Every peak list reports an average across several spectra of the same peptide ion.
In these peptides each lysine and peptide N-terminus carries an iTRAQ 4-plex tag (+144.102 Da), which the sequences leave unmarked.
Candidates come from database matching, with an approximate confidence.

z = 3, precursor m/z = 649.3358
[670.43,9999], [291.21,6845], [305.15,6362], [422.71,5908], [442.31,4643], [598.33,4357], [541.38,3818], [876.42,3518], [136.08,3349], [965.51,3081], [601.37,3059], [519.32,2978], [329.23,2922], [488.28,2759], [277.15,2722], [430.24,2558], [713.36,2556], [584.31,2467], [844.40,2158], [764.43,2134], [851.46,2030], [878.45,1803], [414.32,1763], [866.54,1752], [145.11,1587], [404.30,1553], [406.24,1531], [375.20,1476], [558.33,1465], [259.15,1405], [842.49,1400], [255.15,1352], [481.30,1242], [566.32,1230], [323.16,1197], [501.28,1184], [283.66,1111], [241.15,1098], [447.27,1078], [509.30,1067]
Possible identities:
#1 NIHGYDLIYDFIYR [99%]
Modified residues: only the fixed ones
Calculated mass: 1944.9856 Da
Matched intensity: 29%
What each peak is: 136.08 [Imm-Y] | 145.11 [whole tag] | 255.15 [b3²⁺] | 259.15 [b1] | 283.66 [b4²⁺] | 422.71 [b6²⁺] | 481.30 [a3] | 509.30 [b3] | 566.32 [b4] | 598.33 [y4] | 713.36 [y5] | 844.40 [b6] | 876.42 [y6]

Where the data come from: Species of origin: Plasmodium falciparum. These are HCD spectra.